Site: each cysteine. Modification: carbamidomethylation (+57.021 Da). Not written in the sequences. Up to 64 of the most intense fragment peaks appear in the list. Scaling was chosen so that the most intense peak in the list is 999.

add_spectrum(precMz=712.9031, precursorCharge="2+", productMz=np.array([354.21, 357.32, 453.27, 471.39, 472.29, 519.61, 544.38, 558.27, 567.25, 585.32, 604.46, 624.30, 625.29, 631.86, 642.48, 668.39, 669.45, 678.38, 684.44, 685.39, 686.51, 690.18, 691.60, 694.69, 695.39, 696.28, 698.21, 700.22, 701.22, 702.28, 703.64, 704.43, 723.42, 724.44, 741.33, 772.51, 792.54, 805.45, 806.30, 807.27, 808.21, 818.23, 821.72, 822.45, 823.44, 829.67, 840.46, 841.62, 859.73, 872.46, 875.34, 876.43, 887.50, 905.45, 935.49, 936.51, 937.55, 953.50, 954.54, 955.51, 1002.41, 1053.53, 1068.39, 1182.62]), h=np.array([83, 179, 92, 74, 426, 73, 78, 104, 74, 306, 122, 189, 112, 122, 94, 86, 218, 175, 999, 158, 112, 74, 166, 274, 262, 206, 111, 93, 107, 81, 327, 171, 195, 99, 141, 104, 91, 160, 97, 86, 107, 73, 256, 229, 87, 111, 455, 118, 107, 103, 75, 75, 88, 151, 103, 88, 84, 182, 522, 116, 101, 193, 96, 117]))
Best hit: ELEVNGVVIDPLK - near certain
Modifications: none
Calculated mass: 1423.7922 Da
Precursor mass error: -0.4 ppm
Matched intensity: 52%
Backbone bonds with an ion: 8 of 12
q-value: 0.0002
Measured neutral mass: 1423.792 Da
Ion assignments:
354.21 b3-H2O
357.32 y3
453.27 b4-H2O
471.39 b4
472.29 y4
567.25 b5-H2O
585.32 y5
624.30 b6-H2O
684.44 y6
685.39 y6 iso1
703.64 precursor-H2O++
723.42 b7-H2O
724.44 b7-H2O iso1
741.33 b7
822.45 b8-H2O or y8-H2O
840.46 y8
841.62 y8 iso1
935.49 b9-H2O
953.50 b9
954.54 y9
955.51 y9 iso1
1053.53 y10
1182.62 y11

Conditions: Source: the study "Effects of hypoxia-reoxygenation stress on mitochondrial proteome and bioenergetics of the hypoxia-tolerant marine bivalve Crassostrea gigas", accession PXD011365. Sample: Magallana gigas. Sample details: material: gill mitochondria; extract: phosphoprotein-enriched mitochondrial proteins. The sample was digested using trypsin. Fragments were measured at unit resolution, so match them within 0.5 m/z.